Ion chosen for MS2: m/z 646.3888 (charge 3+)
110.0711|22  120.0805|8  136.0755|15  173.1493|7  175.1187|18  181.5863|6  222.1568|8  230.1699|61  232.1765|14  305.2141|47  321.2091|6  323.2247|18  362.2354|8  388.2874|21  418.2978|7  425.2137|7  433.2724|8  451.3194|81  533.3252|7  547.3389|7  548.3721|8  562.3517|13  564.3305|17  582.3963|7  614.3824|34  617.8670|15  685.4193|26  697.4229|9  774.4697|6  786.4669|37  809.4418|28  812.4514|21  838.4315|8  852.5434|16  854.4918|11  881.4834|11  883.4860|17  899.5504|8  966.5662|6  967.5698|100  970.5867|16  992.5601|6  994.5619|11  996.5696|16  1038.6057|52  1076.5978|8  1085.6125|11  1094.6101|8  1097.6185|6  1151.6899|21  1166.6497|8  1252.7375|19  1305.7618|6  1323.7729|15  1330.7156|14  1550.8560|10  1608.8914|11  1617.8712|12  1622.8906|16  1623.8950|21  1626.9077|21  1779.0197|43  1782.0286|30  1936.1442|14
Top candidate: (+304.21)-K(+304.21)DDAITAYK(+304.21), probability 0.99
Modifications: a TMTpro tag on the N-terminus, a TMTpro tag on K1 and a TMTpro tag on K9; Monoisotopic mass: 1936.1451 Da; Precursor error: -0.3 ppm; Cleavages seen: 7 of 8; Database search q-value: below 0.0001; Protein: Polymerase delta-interacting protein 3 (Poldip3, Q8BG81); Taxon: Mus musculus; Observed mass: 1936.145 Da
Fragment ions: immonium Y 136.0755 | cleaved tag 305.2141 | y1 451.3194 | y2 614.3824 | b6-H2O²⁺ 617.8670 | y3 685.4193 | y4 786.4669 | b2 852.5434 | y5 899.5504 | b3 967.5698 | y6 970.5867 | b4 1038.6057 | y7 1085.6125 | b5 1151.6899 | b6 1252.7375 | b7-H2O 1305.7618 | b7 1323.7729

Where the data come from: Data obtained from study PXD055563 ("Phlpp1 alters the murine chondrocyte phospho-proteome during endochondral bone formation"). Derived from Mus musculus. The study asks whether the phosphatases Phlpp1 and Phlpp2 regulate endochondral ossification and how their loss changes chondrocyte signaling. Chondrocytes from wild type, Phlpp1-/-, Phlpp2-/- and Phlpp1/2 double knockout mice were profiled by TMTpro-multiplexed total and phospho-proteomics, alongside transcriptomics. Conditions of this sample: material: chondrocytes; extract: total protein (unenriched); fraction: 09. Protease used: trypsin. Instrument | Orbitrap Fusion Lumos.